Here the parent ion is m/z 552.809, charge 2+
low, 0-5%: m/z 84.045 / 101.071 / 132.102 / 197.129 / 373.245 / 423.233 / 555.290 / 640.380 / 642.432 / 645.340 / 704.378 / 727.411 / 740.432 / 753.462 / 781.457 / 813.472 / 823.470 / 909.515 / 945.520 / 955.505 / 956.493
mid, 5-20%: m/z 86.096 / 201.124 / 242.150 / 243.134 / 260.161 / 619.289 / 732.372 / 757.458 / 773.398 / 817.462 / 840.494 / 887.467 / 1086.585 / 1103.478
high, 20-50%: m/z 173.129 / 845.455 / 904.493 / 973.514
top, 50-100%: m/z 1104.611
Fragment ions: 132.102 is y1, 260.161 is y2, 373.245 is y3, 642.432 is y5, 757.458 is y6, 904.493 is y7, 201.124 is b2, 619.289 is b5, 732.372 is b6, 845.455 is b7, 423.233 is b7(2+), 973.514 is b8, 242.150 is y2-H2O, 243.134 is y2-NH3, 740.432 is y6-NH3, 840.494 is y7-CH4SO, 887.467 is y7-NH3, 555.290 is b5-CH4SO, 781.457 is b7-CH4SO, 909.515 is b8-CH4SO, 955.505 is b8-H2O, 956.493 is b8-NH3, 173.129 is a2, 704.378 is a6, 817.462 is a7, 945.520 is a8, 1104.611 is precursor, 84.045 is imm. Q-NH3, 86.096 is imm. L/I, 101.071 is imm. Q
Sequence: SIM(ox)DRILQI [confident, 99%]
Modifications: oxidation on M3
Elemental formula: C47H85N13O15S
Calculated mass: 1103.6009 Da
Share of listed intensity explained: 90%
Backbone bonds with an ion: 7 of 8
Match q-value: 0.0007
Taxon: Homo sapiens
Measured neutral mass: 1103.603 Da

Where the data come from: The sample derives from Homo sapiens. Sample details: run type: fraction series; strain: SK-N-MC expressing HLA-A*02:01; material: cells; health: Ewing sarcoma; treatment: untreated; extract: HLA class I peptides (bb7.2 immunoprecipitation); fraction: 8. No enzymatic digestion preceded the measurement of these peptides. For these measurements the instrument was Orbitrap Fusion.